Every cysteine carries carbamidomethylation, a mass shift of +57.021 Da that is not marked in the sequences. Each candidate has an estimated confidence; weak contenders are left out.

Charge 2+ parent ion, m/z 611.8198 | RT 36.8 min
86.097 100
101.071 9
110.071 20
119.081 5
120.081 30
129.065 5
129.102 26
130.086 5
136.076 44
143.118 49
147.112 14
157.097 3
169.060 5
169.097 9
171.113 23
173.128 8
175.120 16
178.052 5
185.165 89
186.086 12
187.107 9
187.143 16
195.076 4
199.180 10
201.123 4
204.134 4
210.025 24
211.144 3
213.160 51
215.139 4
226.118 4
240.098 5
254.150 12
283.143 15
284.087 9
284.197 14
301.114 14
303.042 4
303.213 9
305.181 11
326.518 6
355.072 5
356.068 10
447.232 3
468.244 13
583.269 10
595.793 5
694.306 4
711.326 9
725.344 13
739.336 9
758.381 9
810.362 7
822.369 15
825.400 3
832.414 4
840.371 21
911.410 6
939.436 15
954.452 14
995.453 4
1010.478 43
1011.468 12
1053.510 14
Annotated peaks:
y(1)	147.11
y(2)	204.13
y(3)	305.18
y(4)	468.24
y(5)	583.27
y(6)	711.33
y(7)	840.37
y(8)	939.44
y(9)	1010.48
b(2)	213.16
b(3)	284.20
y(1)-H2O	129.10
y(1)-NH3	130.09
y(2)-NH3	187.11
y(6)-NH3	694.31
y(7)-H2O	822.37
a(2)	185.17
VA-CO internal	143.12
VA internal	171.11
immonium L/I	86.10
immonium Q	101.07
immonium Y	136.08
Matches:
#1 LVAVEQDYTGK	99%
Mods: none | Calculated monoisotopic mass: 1221.6241 Da | Precursor mass error: +0.8 ppm | Explained intensity: 60% | Backbone bonds with an ion: 9 of 10 | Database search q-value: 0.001 | Measured neutral mass: 1221.625 Da | Cleavage: one end was not made by the enzyme

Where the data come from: Digestion was done with trypsin. Instrument: Q Exactive HF.